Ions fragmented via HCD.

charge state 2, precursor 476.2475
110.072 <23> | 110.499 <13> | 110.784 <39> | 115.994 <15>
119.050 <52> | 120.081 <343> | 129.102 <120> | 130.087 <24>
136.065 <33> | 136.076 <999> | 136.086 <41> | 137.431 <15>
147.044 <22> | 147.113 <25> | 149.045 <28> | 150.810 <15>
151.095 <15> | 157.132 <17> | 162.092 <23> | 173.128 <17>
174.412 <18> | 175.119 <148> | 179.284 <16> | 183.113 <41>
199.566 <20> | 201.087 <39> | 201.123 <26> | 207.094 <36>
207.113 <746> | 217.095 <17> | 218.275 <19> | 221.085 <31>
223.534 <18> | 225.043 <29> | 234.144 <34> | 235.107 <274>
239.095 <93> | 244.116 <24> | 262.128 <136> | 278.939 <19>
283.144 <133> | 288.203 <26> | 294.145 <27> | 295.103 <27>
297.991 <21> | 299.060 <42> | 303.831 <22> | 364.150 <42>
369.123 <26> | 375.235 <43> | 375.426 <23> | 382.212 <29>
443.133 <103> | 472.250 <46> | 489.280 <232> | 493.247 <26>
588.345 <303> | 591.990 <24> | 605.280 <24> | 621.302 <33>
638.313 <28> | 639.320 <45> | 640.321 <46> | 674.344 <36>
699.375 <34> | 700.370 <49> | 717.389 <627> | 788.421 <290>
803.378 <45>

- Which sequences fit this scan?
  YAEVNSLR
Conf.: 99%
Other contenders: none close

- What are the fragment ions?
  imm(Y) 136.08
internal SL-CO 173.13
y1 175.12
internal SL-H2O 183.11
internal AE 201.09
internal SL 201.12
a2 207.11
b2-H2O 217.10
b2 235.11
y2 288.20
b3 364.15
y3 375.24
y4-NH3 472.25
y4 489.28
y5 588.35
y6-H2O 699.38
y6 717.39
y7 788.42

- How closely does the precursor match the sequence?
  Against the calculated m/z of 476.2483, the error is -1.8 ppm.

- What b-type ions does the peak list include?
  b2 and b3.

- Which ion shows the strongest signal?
  Ion: imm(Y). m/z: 136.076. Corresponds to the immonium ion of tyrosine.